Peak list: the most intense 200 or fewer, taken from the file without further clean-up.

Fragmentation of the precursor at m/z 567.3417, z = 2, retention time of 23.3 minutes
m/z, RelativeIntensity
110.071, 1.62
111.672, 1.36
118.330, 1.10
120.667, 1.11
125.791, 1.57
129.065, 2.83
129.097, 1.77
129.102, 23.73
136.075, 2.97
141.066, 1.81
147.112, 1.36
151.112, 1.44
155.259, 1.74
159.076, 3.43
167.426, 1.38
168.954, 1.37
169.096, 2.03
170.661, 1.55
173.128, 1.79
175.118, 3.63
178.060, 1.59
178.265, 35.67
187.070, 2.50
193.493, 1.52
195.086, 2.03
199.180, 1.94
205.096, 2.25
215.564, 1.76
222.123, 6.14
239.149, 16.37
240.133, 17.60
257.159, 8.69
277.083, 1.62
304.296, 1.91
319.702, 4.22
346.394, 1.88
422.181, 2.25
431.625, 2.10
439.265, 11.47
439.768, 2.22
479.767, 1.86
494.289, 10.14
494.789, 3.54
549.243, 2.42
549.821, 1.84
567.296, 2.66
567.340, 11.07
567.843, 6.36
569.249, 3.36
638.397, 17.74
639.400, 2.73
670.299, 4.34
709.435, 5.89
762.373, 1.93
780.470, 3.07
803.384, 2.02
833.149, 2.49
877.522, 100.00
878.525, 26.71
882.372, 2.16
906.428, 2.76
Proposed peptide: KQPAAPPAVVR
Probability: 0.99
Mods: none | Monoisotopic mass: 1132.6717 Da | Intensity explained: 60% | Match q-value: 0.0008 | Protein: Myelin associated oligodendrocyte basic protein (MOBP, A0A096NCQ3) | Protein positions: 82-92
Interpreted peaks:
* 169.096 = internal-PA
* 175.118 = y_1
* 239.149 = b_2-H2O
* 240.133 = b_2-NH3
* 257.159 = b_2
* 319.702 = y_6 2+
* 439.265 = y_9 2+
* 439.768 = y_9 2+ iso1
* 567.340 = precursor 2+
* 567.843 = precursor 2+ iso1
* 638.397 = y_6
* 639.400 = y_6 iso1
* 709.435 = y_7
* 780.470 = y_8
* 877.522 = y_9
* 878.525 = y_9 iso1

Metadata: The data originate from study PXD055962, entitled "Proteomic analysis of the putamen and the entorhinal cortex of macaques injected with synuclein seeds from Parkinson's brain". The sample: organism: Papio (baboon). Digestion protease: trypsin. Spectra were recorded on Orbitrap Fusion Lumos using HCD fragmentation.